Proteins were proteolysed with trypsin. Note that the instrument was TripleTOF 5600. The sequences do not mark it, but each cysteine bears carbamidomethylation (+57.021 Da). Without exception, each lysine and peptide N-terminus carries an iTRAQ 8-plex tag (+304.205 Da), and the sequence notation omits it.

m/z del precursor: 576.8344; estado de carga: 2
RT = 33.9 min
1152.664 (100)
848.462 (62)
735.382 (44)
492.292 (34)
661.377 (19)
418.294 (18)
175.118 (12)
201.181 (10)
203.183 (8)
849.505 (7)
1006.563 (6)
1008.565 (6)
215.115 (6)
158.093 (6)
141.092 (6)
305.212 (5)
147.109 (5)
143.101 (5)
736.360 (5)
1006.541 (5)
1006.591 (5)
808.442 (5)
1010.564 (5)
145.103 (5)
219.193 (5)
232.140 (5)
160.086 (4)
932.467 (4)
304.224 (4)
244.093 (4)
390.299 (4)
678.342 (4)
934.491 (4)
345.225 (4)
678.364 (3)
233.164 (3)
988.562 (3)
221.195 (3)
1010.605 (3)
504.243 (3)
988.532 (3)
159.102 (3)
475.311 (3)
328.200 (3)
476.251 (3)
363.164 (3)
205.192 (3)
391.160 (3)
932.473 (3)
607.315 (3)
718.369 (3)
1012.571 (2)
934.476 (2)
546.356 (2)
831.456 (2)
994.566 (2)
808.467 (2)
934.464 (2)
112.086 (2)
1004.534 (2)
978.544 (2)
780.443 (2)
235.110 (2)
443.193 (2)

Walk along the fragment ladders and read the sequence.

With a charge of 2+, the precursor at m/z 576.8344 amounts to 1151.654 Da as a neutral molecule.

The y series goes from the C-terminus, and its starting value is water plus a proton (19.018):
y1 175.118: +156.100 = R
y2 232.140: +57.022 = G
y3 345.225: +113.085 = L/I
y4 492.292: +147.067 = F
y5 607.315: +115.023 = D
y6 678.364: +71.049 = A
y7 735.382: +57.018 = G
MH+ minus the last y ion: 417.28 = L/I with the terminal +304.21

The b ions, taken from the N-terminus, build up from a proton (1.007):
b1 418.294: +417.287 = L/I with the terminal +304.21
b2 475.311: +57.017 = G
b3 546.356: +71.045 = A
b4 661.377: +115.021 = D
b5 808.442: +147.065 = F
b7 978.544: +170.102 = tentatively A + V, or G + L/I, order unknown
From: last b ion; to: whole peptide (MH+ - H2O); difference: 156.11 = R

The matched peptide reads IGADFLGR and has a calculated mass of 1151.661 Da. The steps do not tell L from I, so the letters chosen there are not shown by the ladders.

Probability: 99%
Peak identities:
m/z 112.086: Imm-R-NH3
m/z 158.093: y(1)-NH3
m/z 175.118: y(1)
m/z 215.115: y(2)-NH3
m/z 232.140: y(2)
m/z 244.093: internal GAD
m/z 305.212: cleaved tag
m/z 328.200: y(3)-NH3
m/z 345.225: y(3)
m/z 390.299: a(1)
m/z 391.160: internal GADF
m/z 418.294: b(1)
m/z 475.311: b(2)
m/z 492.292: y(4)
m/z 546.356: b(3)
m/z 607.315: y(5)
m/z 661.377: b(4)
m/z 678.364: y(6)
m/z 735.382: y(7)
m/z 808.442: b(5)
m/z 978.544: b(7)
m/z 1152.664: p